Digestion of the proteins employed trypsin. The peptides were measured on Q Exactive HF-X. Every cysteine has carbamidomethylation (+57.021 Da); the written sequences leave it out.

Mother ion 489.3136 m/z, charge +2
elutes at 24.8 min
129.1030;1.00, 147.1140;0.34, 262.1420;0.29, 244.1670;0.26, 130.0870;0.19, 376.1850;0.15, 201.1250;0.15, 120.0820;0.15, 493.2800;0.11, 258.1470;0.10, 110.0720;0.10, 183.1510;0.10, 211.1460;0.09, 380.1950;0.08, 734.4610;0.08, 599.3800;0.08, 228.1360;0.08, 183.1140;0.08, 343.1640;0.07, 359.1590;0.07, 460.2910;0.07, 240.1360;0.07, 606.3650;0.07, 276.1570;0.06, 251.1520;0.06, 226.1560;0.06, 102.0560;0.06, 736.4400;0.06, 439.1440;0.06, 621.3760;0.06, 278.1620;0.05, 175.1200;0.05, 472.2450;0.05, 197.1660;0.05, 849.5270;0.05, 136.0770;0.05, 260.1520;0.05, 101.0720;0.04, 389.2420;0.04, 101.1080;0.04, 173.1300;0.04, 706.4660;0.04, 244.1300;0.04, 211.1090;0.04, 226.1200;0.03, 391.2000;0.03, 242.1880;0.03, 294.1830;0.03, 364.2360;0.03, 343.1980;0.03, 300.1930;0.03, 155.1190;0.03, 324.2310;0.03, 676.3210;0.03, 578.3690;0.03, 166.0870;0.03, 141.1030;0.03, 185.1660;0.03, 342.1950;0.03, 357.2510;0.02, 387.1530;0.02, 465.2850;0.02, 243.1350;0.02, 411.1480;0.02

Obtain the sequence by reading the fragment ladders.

Given a precursor m/z of 489.3136 and a charge of 2+, the neutral mass equals 976.613 Da.

Beginning at water plus a proton (19.018), read the y ions from the C-terminus:
y1 147.1140: +128.0962 = K
y2 244.1670: +97.0530 = P
y3 357.2510: +113.0840 = L/I
y? 736.4400: +379.1890 = residues not identified by this step
y? 849.5270: +113.0870 = L/I
Beyond the last y ion, up to the whole peptide (MH+): 128.09 = K

b ladder from the N-terminus, baseline proton = 1.007:
b2 242.1880: +241.1807 = a mass that would fit K + L/I
b? 621.3760: +379.1880 = residues not identified by this step
b? 734.4610: +113.0850 = L/I
MH+ less water exceeds the last b ion by 225.15, corresponding to a mass that would fit K + P

These singly charged ions give only part of the sequence: KL<gap 379.1880>LPK. Read L as L or I.

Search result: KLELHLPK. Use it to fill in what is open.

ELH weighs 379.186, for the gap of 379.1880.
Total: 976.607 Da calculated, 976.613 Da from the precursor.

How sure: 0.99
Interpreted peaks:
a1	101.11
Imm-E	102.06
Imm-H	110.07
y1-H2O	129.10
y1-NH3	130.09
y1	147.11
y2-H2O	226.16
b2	242.19
y2	244.17
y3	357.25
int LHL	364.24
int ELH	380.20
int LELH	493.28
b5	621.38
a6	706.47
b6	734.46
y6	736.44
y7	849.53